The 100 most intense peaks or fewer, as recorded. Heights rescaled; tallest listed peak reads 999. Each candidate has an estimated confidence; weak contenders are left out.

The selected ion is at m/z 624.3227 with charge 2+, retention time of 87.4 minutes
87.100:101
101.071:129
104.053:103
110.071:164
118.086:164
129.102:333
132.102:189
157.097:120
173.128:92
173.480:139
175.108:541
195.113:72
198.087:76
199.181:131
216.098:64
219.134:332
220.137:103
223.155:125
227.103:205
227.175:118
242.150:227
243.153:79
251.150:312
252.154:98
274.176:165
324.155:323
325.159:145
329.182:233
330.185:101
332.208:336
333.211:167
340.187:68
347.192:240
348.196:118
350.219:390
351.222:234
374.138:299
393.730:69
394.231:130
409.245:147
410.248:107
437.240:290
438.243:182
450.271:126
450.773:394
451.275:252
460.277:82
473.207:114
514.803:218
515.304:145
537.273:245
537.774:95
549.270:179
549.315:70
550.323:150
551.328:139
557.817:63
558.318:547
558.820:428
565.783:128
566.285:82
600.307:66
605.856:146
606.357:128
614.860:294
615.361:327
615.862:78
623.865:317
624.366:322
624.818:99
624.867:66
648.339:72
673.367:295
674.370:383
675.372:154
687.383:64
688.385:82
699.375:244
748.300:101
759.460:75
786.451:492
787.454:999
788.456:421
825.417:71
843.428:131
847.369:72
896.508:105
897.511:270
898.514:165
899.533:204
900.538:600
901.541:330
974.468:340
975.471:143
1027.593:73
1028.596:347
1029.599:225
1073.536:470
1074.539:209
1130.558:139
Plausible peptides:
* ILPEM[Oxidation]VGSMVGV	99%
Theoretical neutral mass: 1246.6301 Da
Mass error: +0.6 ppm
Bond coverage: 7 of 11
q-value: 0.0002
Source protein: Small ribosomal subunit protein uS19 (RPS15, P62841)
Position in protein: 85-96
Neutral mass: 1246.631 Da
Fragment matches: 104.05 [immonium M], 118.09 [y1], 157.10 [y2-H2O], 175.11 [y2], 199.18 [a2], 227.18 [b2], 274.18 [y3], 549.27 [y6], 600.31 [b5], 648.34 [y7], 699.38 [b6], 825.42 [b8-H2O], 843.43 [b8], 974.47 [b9], 975.47 [b9 iso1], 1073.54 [b10], 1074.54 [b10 iso1], 1130.56 [b11]
Probable co-eluting peptide: HLVPPEIIQSL (2+), giving 132.10 [y1], 219.13 [y2], 251.15 [b2], 347.19 [y3], 350.22 [b3], 460.28 [y4], 673.37 [b6], 786.45 [b7], 896.51 [y8], 899.53 [b8], 1027.59 [b9]

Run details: Taxonomy: Homo sapiens. Sample conditions: run type: fraction series; strain: SK-N-MC expressing HLA-A*02:01; material: cells; health: Ewing sarcoma; treatment: interferon gamma; dose: 100 IU/mL; time: 24 h; extract: HLA class I peptides (bb7.2 immunoprecipitation); fraction: 1. Peptides analyzed as is, no protease digest. Note that the data were acquired on Orbitrap Fusion with HCD fragmentation.